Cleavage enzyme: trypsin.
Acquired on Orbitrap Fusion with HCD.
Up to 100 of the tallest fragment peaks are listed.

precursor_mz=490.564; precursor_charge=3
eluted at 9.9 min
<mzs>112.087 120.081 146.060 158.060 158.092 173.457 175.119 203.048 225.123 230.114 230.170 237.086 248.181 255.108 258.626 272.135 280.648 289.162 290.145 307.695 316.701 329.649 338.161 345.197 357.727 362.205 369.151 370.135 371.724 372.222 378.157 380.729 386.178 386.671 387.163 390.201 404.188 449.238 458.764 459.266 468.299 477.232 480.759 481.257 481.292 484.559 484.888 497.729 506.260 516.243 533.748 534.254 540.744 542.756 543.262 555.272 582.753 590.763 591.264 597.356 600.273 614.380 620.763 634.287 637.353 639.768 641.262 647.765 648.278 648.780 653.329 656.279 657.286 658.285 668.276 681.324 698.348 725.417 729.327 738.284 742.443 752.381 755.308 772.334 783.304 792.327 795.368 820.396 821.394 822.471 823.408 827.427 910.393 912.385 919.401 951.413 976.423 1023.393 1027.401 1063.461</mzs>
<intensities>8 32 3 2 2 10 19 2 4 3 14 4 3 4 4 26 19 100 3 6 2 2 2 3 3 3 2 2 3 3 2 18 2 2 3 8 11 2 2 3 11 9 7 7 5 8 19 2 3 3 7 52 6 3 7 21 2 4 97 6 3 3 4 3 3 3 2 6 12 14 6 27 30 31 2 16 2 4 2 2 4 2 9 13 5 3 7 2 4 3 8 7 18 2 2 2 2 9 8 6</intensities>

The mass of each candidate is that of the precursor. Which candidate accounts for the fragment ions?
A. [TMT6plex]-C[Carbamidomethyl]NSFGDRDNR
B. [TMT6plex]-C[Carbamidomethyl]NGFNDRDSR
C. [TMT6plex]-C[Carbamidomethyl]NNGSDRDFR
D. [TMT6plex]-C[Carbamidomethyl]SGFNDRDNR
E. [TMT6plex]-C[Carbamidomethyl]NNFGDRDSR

Chosen: D ([TMT6plex]-C[Carbamidomethyl]SGFNDRDNR).

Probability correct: 0.99
What each peak is: 289.162 y2; 591.264 b8(2+); 534.254 b3; 120.081 immonium F; 658.285 y5-NH3; 272.135 y2-NH3; 280.648 y4(2+); 175.119 y1; 484.888 prec-NH3(3+); 910.393 b6; 681.324 b4; 230.170 intact tag; 772.334 y6-NH3; 404.188 y3; 477.232 b2; 390.201 b1; 484.559 prec-H2O(3+); 112.087 immonium R-NH3; 533.748 b7(2+); 543.262 y4-NH3; 795.368 b5; 1063.461 y9-NH3; 653.329 a4; 540.744 y9(2+); 362.205 a1; 387.163 y3-NH3; 506.260 a3; 639.768 b9-NH3(2+); 516.243 b3-H2O; 919.401 y7-NH3; 582.753 b8-NH3(2+); 386.178 y3-H2O; 158.092 y1-NH3; 976.423 y8-NH3; 449.238 a2; 386.671 y6-NH3(2+); 329.649 y5-NH3(2+); 338.161 y5(2+)